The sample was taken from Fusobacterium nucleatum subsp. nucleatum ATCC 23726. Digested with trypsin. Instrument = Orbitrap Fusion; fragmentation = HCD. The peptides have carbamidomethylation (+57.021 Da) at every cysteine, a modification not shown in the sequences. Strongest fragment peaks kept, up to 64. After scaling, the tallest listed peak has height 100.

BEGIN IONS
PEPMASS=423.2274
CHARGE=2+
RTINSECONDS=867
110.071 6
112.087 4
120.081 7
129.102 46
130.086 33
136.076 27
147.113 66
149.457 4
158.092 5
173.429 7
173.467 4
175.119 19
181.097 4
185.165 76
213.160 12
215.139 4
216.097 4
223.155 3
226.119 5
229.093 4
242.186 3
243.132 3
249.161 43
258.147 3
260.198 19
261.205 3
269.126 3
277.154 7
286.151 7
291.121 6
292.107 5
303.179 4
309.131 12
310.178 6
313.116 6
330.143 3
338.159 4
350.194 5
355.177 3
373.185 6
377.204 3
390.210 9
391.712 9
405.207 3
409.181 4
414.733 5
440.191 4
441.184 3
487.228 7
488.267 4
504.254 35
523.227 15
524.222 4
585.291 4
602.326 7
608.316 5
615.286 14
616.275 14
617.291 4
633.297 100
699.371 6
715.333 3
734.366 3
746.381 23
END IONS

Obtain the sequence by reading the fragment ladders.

The precursor ion (m/z 423.2274, charge 2+) has a neutral mass of 844.440 Da.

The y series goes from the C-terminus, and its starting value is water plus a proton (19.018):
y1 175.119: +156.101 = R
y2 303.179: +128.060 = Q
y3 390.210: +87.031 = S
y4 504.254: +114.044 = N
y5 633.297: +129.043 = E
y6 746.381: +113.084 = L/I
From the final y ion to the full peptide (MH+): 99.07 = V

Sequence matched: VIENSQR (theoretical mass 844.440 Da). Caveat: nothing in these steps tells L from I.

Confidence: 0.99
Interpreted peaks:
  175.119 y1
  303.179 y2
  390.210 y3
  504.254 y4
  633.297 y5
  746.381 y6
  213.160 b2
  158.092 y1-NH3
  286.151 y2-NH3
  373.185 y3-NH3
  487.228 y4-NH3
  615.286 y5-H2O
  616.275 y5-NH3
  185.165 a2
  215.139 int. IE-CO
  216.097 int. SQ
  243.132 int. IE
  330.143 int. NSQ
  112.087 imm. R-NH3